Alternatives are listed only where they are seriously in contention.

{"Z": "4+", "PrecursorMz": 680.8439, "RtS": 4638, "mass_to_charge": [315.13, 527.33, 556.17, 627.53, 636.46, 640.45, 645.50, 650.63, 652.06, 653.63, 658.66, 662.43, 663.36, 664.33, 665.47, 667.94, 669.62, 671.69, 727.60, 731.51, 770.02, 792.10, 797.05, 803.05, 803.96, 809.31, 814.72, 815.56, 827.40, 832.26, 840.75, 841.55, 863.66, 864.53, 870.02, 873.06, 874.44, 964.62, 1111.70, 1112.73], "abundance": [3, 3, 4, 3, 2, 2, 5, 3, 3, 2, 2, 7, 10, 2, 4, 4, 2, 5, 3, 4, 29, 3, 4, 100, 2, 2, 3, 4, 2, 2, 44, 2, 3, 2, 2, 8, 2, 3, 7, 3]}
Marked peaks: 315.13: b3, 527.33: y5, 627.53: y12++, 640.45: y6, 727.60: y14++, 770.02: y21+++, 803.05: y22+++, 840.75: y23+++
Rank 1: NSIVDEETHIESLDLSNALIGAHSR
Match probability: 90%
Modified residues: none; Mass error: +1.9 ppm; Matched intensity: 62%; Bonds covered: 7 of 24; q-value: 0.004; From protein: NDP-sugar synthase (JK351_10870, A0A8T5D334); Residues: 293-317; Species: Haloferax volcanii; Residues whose order the peaks leave open: N1-S2, D5-E11, S12-L13, D14-L19, G21-R25

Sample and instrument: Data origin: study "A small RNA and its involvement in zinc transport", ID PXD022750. Taxonomy: Haloferax volcanii. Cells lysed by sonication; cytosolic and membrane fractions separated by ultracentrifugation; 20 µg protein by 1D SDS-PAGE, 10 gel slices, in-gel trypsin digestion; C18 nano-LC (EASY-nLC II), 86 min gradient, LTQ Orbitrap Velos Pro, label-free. Sample conditions: strain: H66; genotype: wild type; material: cells; extract: cytosolic fraction; medium: Hv-Ca medium with uracil; time: exponential phase (OD650 0.6-0.74). The proteins underwent trypsin digestion. How were the spectra acquired? On LTQ Orbitrap Velos, using CID. Low-resolution MS/MS; allow 0.5 m/z on fragment masses.